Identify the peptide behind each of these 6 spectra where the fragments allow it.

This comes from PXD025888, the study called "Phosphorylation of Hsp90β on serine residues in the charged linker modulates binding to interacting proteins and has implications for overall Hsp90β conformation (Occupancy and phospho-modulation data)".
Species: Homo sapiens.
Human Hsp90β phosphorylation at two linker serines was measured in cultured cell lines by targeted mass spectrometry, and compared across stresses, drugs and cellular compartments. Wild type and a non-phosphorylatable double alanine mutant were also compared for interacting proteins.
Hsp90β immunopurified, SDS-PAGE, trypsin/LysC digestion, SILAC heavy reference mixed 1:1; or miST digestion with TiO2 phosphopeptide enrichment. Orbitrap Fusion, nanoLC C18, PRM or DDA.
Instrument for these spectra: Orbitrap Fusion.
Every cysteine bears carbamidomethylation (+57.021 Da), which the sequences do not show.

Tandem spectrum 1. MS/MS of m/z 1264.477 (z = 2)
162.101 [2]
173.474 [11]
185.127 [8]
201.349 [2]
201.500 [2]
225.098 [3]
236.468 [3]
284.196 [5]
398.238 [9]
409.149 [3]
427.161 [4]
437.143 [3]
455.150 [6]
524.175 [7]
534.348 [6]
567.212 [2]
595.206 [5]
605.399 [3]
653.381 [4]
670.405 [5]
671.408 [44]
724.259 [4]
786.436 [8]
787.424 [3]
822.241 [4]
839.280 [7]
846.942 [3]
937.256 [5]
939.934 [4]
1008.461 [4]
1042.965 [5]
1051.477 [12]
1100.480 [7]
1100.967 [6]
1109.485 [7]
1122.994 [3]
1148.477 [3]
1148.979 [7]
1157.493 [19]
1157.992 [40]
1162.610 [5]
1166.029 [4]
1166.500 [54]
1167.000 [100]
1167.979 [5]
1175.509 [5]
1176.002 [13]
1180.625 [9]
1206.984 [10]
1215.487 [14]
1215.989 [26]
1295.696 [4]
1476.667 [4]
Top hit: DDSHS[Phospho]AEDS[Phospho]EDEK[Label:13C(6)15N(2)]EDHK[Label:13C(6)15N(2)]NVR[Label:13C(6)15N(4)] (95%); alternatively DDS[Phospho]HSAEDS[Phospho]EDEK[Label:13C(6)15N(2)]EDHK[Label:13C(6)15N(2)]NVR[Label:13C(6)15N(4)] (5%)
The doubt is over which residue is modified.
Elemental formula: C73[13C]18H142N22[15N]8O49P2
Assignments for the leading candidate: 185.127 is y(1) | 284.196 is y(2) | 398.238 is y(3) | 427.161 is a(4) | 437.143 is b(4)-H2O | 455.150 is b(4) | 524.175 is b(5)-H3PO4 | 534.348 is y(4) | 595.206 is b(6)-H3PO4 | 671.408 is y(5) | 724.259 is b(7)-H3PO4 | 786.436 is y(6) | 839.280 is b(8)-H3PO4 | 937.256 is b(8) | 1162.610 is y(9)-H2O | 1180.625 is y(9) | 1215.487 is p-H3PO4++ | 1215.989 is p-H3PO4++ isotope

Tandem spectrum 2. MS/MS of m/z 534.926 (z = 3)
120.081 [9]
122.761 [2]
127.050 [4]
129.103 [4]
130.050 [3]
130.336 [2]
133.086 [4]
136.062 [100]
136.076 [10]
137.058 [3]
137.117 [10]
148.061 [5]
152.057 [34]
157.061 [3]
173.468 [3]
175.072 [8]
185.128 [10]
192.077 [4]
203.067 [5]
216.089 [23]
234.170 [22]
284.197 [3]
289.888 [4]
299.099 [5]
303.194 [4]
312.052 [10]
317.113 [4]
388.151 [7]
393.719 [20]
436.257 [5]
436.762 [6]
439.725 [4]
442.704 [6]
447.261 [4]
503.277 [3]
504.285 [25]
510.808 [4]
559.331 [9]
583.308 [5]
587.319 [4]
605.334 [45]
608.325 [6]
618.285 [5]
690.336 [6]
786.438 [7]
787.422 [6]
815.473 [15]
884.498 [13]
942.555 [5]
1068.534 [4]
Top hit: DSNAPK[Label:13C(6)15N(2)]S[Phospho]PLTGYVR[Label:13C(6)15N(4)] (99%)
Elemental formula: C53[13C]12H106N13[15N]6O25P
Assignments: 136.076 is Imm-Y | 175.072 is a(2) | 185.128 is y(1) | 203.067 is b(2) | 284.197 is y(2) | 299.099 is b(3)-H2O | 317.113 is b(3) | 388.151 is b(4) | 447.261 is y(3) | 504.285 is y(4) | 510.808 is y(9)-H3PO4++ | 559.331 is y(10)-H3PO4++ | 587.319 is y(5)-H2O | 605.334 is y(5) | 608.325 is y(10)++ | 690.336 is b(7)-H3PO4 | 815.473 is y(7) | 884.498 is y(8)-H3PO4

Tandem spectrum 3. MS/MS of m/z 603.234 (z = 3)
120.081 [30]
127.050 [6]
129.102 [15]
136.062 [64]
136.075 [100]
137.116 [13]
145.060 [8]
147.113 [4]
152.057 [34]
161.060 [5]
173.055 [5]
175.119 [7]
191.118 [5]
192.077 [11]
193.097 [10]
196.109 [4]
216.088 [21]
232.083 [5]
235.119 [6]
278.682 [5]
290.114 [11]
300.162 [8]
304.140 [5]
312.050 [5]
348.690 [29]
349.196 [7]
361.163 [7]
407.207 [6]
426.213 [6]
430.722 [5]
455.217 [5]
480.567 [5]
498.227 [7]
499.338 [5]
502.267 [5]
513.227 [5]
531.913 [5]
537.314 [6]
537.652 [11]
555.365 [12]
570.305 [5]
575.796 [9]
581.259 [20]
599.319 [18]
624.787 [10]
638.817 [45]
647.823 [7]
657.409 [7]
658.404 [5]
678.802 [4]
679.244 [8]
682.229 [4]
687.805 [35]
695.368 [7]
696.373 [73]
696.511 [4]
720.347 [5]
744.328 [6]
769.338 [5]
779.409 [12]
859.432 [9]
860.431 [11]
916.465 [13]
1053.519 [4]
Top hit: DGYGS[Phospho]PHHT[Phospho]PPYGPR[Label:13C(6)15N(4)] (98%)
Elemental formula: C67[13C]6H102N18[15N]4O28P2
Assignments: 136.075 is Imm-Y | 145.060 is a(2) | 173.055 is b(2) | 300.162 is y(5)++ | 348.690 is y(6)++ | 349.196 is y(6)++ isotope | 502.267 is y(4) | 575.796 is y(10)-H3PO4++ | 599.319 is y(5) | 624.787 is y(10)++ | 687.805 is y(12)-H3PO4++ | 696.373 is y(6) | 769.338 is y(13)-H3PO4++ | 779.409 is y(7)-H3PO4 | 916.465 is y(8)-H3PO4 | 1053.519 is y(9)-H3PO4

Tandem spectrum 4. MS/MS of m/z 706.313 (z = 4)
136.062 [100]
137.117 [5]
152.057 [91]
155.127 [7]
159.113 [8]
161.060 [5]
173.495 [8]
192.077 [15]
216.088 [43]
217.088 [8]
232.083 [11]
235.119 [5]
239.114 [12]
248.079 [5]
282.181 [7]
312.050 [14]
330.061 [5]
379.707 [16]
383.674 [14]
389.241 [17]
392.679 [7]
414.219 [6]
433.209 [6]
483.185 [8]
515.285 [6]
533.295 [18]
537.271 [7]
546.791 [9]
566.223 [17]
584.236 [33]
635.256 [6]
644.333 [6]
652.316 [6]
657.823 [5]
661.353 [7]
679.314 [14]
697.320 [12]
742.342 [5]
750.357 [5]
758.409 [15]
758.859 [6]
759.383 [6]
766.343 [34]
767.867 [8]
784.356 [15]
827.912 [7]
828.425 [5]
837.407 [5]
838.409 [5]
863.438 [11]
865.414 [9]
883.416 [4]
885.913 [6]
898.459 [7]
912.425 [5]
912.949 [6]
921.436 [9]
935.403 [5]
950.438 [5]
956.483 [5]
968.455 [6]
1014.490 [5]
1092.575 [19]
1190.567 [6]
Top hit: HTEDTISVASSLHSS[Phospho]PPAS[Phospho]PQGSPHK[Label:13C(6)15N(2)] (80%); alternatively HTEDTISVASSLHS[Phospho]SPPAS[Phospho]PQGSPHK[Label:13C(6)15N(2)] (15%)
The doubt is over which residue is modified.
Assignments for the leading candidate: 137.117 is y(1)-H2O | 155.127 is y(1) | 235.119 is internal PH | 239.114 is b(2) | 379.707 is y(7)++ | 383.674 is b(7)-H2O++ | 389.241 is y(3) | 392.679 is b(7)++ | 414.219 is y(8)-H3PO4++ | 433.209 is b(8)-H2O++ | 483.185 is b(4) | 515.285 is y(5)-H2O | 533.295 is y(5) | 546.791 is y(11)-H3PO4++ | 566.223 is b(5)-H2O | 584.236 is b(5) | 644.333 is y(6)-NH3 | 661.353 is y(6) | 679.314 is b(6)-H2O | 697.320 is b(6) | 742.342 is y(14)-H3PO4++ | 758.409 is y(7) | 766.343 is b(7)-H2O | 767.867 is b(15)-H3PO4++ | 784.356 is b(7) | 865.414 is b(8)-H2O | 883.416 is b(8) | 885.913 is y(17)-H3PO4++ | 898.459 is y(9)-H3PO4 | 921.436 is y(18)-H3PO4++ | 1014.490 is y(20)-H3PO4++ | 1092.575 is y(11)-H3PO4 | 1190.567 is y(11)

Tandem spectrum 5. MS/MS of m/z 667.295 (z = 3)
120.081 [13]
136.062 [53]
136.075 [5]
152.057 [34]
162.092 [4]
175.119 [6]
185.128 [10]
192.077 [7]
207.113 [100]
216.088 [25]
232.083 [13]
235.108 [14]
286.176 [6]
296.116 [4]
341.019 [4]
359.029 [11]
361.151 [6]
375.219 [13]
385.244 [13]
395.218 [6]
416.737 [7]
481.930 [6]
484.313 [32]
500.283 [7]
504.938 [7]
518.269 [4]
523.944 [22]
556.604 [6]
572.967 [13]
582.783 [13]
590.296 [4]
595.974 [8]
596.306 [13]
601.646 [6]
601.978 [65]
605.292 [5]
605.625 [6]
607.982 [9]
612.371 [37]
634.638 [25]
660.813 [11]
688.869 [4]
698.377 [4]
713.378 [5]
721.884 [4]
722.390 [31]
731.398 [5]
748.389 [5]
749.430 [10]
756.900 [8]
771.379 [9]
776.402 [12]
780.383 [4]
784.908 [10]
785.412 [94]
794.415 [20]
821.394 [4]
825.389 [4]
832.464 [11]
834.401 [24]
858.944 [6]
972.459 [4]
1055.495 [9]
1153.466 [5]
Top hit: SFGS[Phospho]PNR[Label:13C(6)15N(4)]AYT[Phospho]HQVVTR[Label:13C(6)15N(4)] (95%)
Elemental formula: C67[13C]12H124N18[15N]8O30P2
Assignments: 120.081 is Imm-F | 136.075 is Imm-Y | 185.128 is y(1) | 207.113 is a(2) | 235.108 is b(2) | 286.176 is y(2) | 361.151 is b(4)-H3PO4 | 375.219 is y(6)++ | 385.244 is y(3) | 416.737 is y(7)-H3PO4++ | 484.313 is y(4) | 612.371 is y(5) | 634.638 is p-H3PO4+++ | 722.390 is y(12)-H3PO4++ | 749.430 is y(6) | 771.379 is y(12)++ | 832.464 is y(7)-H3PO4 | 834.401 is y(14)-H3PO4++ | 972.459 is b(9)-H3PO4 | 1153.466 is b(10)-H3PO4

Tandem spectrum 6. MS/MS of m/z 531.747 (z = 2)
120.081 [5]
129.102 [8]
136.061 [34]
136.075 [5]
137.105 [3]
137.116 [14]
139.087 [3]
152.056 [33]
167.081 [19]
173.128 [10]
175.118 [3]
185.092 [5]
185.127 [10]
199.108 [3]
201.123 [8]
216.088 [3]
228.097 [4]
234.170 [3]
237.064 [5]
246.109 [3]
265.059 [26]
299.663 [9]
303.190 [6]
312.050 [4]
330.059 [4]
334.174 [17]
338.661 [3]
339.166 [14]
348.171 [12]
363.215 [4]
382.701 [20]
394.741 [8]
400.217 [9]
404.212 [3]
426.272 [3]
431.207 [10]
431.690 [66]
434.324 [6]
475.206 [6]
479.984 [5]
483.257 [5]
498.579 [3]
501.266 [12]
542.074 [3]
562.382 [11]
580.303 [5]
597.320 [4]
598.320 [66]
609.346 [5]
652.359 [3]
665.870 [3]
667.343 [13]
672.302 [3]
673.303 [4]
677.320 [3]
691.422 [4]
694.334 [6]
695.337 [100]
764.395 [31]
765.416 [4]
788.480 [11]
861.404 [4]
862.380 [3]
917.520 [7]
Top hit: LSPS[Phospho]PTSQR[Label:13C(6)15N(4)] (99%)
Elemental formula: C34[13C]6H70N9[15N]4O18P
Assignments: 173.128 is a(2) | 185.127 is y(1) | 201.123 is b(2) | 299.663 is y(5)++ | 334.174 is y(6)-H3PO4++ | 382.701 is y(7)-H3PO4++ | 400.217 is y(3) | 431.690 is y(7)++ | 475.206 is y(8)++ | 483.257 is y(4)-H2O | 501.266 is y(4) | 580.303 is y(5)-H2O | 598.320 is y(5) | 667.343 is y(6)-H3PO4 | 764.395 is y(7)-H3PO4 | 862.380 is y(7)